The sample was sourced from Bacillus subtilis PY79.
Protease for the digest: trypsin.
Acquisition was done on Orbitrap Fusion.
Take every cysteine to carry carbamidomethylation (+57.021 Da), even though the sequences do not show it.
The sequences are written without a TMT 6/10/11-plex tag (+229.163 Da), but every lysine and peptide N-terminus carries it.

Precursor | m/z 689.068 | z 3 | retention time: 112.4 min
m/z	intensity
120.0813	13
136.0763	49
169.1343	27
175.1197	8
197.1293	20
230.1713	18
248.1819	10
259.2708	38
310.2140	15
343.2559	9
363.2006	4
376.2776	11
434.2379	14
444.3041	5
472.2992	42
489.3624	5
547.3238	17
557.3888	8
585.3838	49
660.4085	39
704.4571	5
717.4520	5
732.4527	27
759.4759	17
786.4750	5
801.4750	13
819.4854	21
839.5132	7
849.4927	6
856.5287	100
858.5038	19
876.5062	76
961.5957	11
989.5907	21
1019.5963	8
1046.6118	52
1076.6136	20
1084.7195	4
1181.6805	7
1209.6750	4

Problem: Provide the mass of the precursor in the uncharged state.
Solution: Computed: 2064.182 Da. Method: (m/z − 1.00728) × 3.

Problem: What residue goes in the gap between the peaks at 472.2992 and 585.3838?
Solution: Gap: 113.0846 | Match: leucine or isoleucine (L/I) | Residue mass: 113.0841

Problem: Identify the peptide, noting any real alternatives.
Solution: LEIFSGLGYPVLLATSR 0.99

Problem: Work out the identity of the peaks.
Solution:
175.12: y1
363.20: y3
434.24: y4
547.32: y5
660.41: y6
759.48: y7
856.53: y8
1019.60: y9
1076.61: y10
343.26: b1
472.30: b2
585.38: b3
732.45: b4
819.49: b5
876.51: b6
989.59: b7
1046.61: b8
1209.68: b9
801.48: b5-H2O
858.50: b6-H2O
444.30: a2
557.39: a3
704.46: a4
961.60: a7
1181.68: a9
169.13: int PV-CO
197.13: int PV
310.21: int PVL
120.08: imm. F
136.08: imm. Y
230.17: whole tag

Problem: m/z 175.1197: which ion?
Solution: m/z: 175.1197 | Ion: y1 | Description: the last residue (R), charge 1+

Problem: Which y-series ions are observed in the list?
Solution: y1, y3, y4, y5, y6, y7, y8, y9 and y10.

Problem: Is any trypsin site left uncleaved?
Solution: Zero missed sites.